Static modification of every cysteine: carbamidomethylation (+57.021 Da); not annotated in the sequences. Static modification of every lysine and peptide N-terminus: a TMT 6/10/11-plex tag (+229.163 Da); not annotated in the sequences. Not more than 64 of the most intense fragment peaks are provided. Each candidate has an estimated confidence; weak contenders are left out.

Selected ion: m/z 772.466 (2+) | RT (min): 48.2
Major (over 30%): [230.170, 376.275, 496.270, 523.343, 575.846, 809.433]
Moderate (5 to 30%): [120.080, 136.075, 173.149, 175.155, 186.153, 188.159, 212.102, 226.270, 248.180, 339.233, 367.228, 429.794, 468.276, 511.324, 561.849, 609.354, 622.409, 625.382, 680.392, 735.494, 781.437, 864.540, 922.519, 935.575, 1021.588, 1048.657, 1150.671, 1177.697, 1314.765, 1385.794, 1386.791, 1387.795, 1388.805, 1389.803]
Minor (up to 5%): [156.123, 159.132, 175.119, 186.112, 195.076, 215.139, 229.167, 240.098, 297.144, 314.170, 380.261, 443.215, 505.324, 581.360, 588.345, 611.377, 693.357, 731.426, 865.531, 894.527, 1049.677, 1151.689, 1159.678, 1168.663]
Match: HELAEIVFK
Chance of being right: 0.99
Competing matches: none found
Modified residues: only the fixed ones
Calculated mass: 1542.9176 Da
Matched intensity: 64%
Backbone bonds with an ion: 8 of 8
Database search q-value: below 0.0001
Species: Homo sapiens
Neutral mass: 1542.917 Da
Labelled peaks: {"120.080": "imm. F", "230.170": "cleaved tag", "314.170": "int. ELA", "339.233": "a(1)", "367.228": "b(1)", "376.275": "y(1)", "443.215": "int. ELAE", "468.276": "a(2)", "496.270": "b(2)", "523.343": "y(2)", "581.360": "a(3)", "609.354": "b(3)", "622.409": "y(3)", "680.392": "b(4)", "735.494": "y(4)", "781.437": "a(5)", "809.433": "b(5)", "864.540": "y(5)", "894.527": "a(6)", "922.519": "b(6)", "935.575": "y(6)", "1021.588": "b(7)", "1048.657": "y(7)", "1168.663": "b(8)", "1177.697": "y(8)"}

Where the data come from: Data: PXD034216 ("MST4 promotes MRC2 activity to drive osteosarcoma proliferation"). Sample origin: Homo sapiens. Sample conditions: strain: SaOS-2; material: osteosarcoma cells; tmt mix: MST4 overexpression and empty vector control, three replicates each. The enzyme used for digestion was trypsin. Spectra were recorded on Orbitrap Fusion using HCD fragmentation.